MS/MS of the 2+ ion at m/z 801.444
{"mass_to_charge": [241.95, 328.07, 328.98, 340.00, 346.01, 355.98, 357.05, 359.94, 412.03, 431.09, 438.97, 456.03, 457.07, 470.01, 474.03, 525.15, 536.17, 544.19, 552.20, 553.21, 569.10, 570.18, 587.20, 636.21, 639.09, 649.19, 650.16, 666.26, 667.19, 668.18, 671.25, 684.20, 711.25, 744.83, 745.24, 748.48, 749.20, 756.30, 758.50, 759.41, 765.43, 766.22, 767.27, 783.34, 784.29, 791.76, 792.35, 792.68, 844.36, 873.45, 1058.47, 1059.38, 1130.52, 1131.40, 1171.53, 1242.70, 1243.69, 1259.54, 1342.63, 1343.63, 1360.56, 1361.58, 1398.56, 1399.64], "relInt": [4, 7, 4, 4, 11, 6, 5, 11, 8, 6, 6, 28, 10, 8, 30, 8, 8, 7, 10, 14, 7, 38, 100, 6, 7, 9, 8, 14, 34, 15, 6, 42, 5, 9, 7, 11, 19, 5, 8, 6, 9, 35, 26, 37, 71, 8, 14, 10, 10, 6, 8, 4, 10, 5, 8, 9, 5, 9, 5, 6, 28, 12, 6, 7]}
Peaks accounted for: 241.95 -> b2 | 359.94 -> y4 | 431.09 -> y5 | 544.19 -> y6 | 711.25 -> b6-18 | 744.83 -> y14(2+) | 758.50 -> y8 | 792.35 -> precursor-18(2+) | 844.36 -> b7 | 873.45 -> y9 | 1058.47 -> b9 | 1059.38 -> b9 iso1 | 1130.52 -> y11 | 1131.40 -> y11 iso1 | 1171.53 -> b10 | 1242.70 -> b11 | 1243.69 -> b11 iso1 | 1259.54 -> y12 | 1342.63 -> y13-18 | 1343.63 -> y13-17 | 1360.56 -> y13 | 1361.58 -> y13 iso1 | 1398.56 -> b13
Proposed peptide: LKTEQEDTILAGVGK, 90%
Intensity explained: 22%
Bond coverage: 10 of 14
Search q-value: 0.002
Measured neutral mass: 1600.873 Da
Residues the ladder does not order: Q5-E6, T8-I9, G12-V13, G14-K15

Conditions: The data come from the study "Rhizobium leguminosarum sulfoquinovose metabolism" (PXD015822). The origin of the sample is Rhizobium cf. leguminosarum. Protease for the digest: trypsin. The instrument was LTQ Orbitrap Elite, and the fragmentation method was CID. Fragments were measured at unit resolution, so match them within 0.5 m/z.